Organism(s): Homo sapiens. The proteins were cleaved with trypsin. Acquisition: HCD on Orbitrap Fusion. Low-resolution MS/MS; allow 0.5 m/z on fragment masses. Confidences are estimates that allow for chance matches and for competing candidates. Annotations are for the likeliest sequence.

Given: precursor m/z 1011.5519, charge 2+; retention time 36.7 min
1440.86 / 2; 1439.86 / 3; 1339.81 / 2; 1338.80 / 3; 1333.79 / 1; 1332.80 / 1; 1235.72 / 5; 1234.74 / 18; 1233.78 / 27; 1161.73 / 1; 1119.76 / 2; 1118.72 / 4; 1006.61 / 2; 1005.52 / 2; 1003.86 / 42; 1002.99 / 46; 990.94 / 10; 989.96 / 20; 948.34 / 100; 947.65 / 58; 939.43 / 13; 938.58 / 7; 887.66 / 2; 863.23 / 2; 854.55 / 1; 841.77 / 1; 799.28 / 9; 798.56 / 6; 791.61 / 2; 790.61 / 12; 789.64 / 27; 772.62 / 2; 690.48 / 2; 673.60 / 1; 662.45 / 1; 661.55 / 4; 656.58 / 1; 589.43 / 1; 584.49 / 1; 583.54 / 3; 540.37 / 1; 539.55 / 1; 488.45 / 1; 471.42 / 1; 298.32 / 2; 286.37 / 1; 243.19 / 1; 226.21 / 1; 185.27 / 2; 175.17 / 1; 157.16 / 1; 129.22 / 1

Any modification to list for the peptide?
No reportable modification.

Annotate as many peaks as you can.
185.27,b2
298.32,b3
583.54,b5
584.49,b5 isotope
589.43,y5
690.48,y6
789.64,y7
790.61,y7 isotope
798.56,y14++
938.58,b17++
1002.99,parent-H2O++
1005.52,b9
1233.78,b11
1234.74,b11 isotope
1332.80,b12
1333.79,b12 isotope
1338.80,y12
1339.81,y12 isotope
1439.86,y13
1440.86,y13 isotope

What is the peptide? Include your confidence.
* ALLERTGYTLDVTTGQRK	near certain, 99%

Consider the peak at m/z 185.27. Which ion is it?
m/z 185.27 is assigned as b2, that is, the first 2 residues (AL), charge 1+.

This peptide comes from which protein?
Heterogeneous nuclear ribonucleoprotein Q (SYNCRIP, O60506), residues 126 to 143 (shared; other genes: 1).

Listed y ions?
y5, y6, y7, y12, y13 and y14.

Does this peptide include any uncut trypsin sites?
2 left uncut: after R5 and R17.